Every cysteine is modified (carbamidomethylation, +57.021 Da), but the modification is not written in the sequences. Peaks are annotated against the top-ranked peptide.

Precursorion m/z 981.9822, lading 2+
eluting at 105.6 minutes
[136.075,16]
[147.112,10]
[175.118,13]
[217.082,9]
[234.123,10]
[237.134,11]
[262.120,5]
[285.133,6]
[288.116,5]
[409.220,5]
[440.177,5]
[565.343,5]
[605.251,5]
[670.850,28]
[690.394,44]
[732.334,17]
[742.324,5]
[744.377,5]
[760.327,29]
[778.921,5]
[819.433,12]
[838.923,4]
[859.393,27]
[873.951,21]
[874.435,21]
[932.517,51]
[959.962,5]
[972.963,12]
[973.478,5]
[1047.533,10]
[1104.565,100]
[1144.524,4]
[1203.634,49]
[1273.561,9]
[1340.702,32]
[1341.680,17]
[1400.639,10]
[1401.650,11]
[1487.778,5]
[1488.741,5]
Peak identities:
175.118  y1 +R
409.220  y3 +FS
690.394  y6 +PLA
819.433  y7 +E
932.517  y8 +L
1047.533  y9 +D
1104.565  y10 +G
1203.634  y11 +V
1340.702  y12 +H
670.850  y12^2
1487.778  y13 +F
744.377  y13^2
873.951  y16^2 +AST
217.082  b2 +TD
288.116  b3 +A
760.327  b7
859.393  b8 +V
1144.524  b11 +GDL
1273.561  b12 +E
605.251  b6-18
742.324  b7-18
732.334  a7
972.963  prec-18^2
973.478  prec-17^2
237.134  internal-HV
285.133  internal-FH
Candidates, best first:
1. TDASTFHVGDLEPLAFSR | secure
Modifications: none; Formula: C87H131N23O29; Calculated mass: 1961.9483 Da; Precursor mass error: +0.8 ppm; Intensity explained: 80%; Bond coverage: 12 of 17; From protein: BTB domain-containing protein (NEMVEDRAFT_v1g241477, A7RY38); Location: 116-133; Order taken from the database: T1-D2, S4-T5, P13-A15, F16-S17

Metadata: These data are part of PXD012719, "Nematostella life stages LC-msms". Taxonomy: Nematostella vectensis. The sample was digested using trypsin. Instrument used: Q Exactive. Fragmentation used: HCD.